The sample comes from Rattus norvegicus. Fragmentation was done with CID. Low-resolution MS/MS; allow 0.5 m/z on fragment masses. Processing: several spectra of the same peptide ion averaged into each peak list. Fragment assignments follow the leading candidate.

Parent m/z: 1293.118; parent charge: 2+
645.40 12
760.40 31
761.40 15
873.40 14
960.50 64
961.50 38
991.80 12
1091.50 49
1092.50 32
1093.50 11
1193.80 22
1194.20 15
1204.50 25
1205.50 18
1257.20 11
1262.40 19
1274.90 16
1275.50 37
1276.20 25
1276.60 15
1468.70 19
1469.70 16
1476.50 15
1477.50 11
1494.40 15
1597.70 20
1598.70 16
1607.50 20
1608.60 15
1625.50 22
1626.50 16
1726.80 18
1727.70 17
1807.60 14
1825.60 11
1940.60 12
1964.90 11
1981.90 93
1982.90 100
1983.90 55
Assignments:
y(6)+: 645.40
y(7)+ +D: 760.40
y(8)+ +I: 873.40
y(9)+ +S: 960.50
y(10)+ +M: 1091.50
y(11)+ +L: 1204.50
y(13)+ +YT: 1468.70
y(14)+ +E: 1597.70
y(15)+ +E: 1726.80
y(18)+ +PSA: 1981.90
y(22)++: 1193.80
b(15)+: 1625.50
b(17)+ +SI: 1825.60
y(18)-NH3+: 1964.90
b(12)-H2O+: 1262.40
b(14)-H2O+: 1476.50
y(7)+ isotope: 761.40
y(9)+ isotope: 961.50
y(10)+ isotope: 1092.50
y(11)+ isotope: 1205.50
y(13)+ isotope: 1469.70
b(14)-H2O+ isotope: 1477.50
y(14)+ isotope: 1598.70
b(15)+ isotope: 1626.50
y(15)+ isotope: 1727.70
y(18)+ isotope: 1982.90
Hits:
1. AQTSSEPSAEEYTLMSIDTIINGK: 99%
Modified residues: none
Formula: C109H177N27O43S
Calculated monoisotopic mass: 2584.2214 Da
Matched intensity: 73%
Backbone bonds with an ion: 11 of 23
Organism: Rattus norvegicus
Order taken from the database: A1-Q2, T3-E6, P7-A9, Y12-T13, T19-K24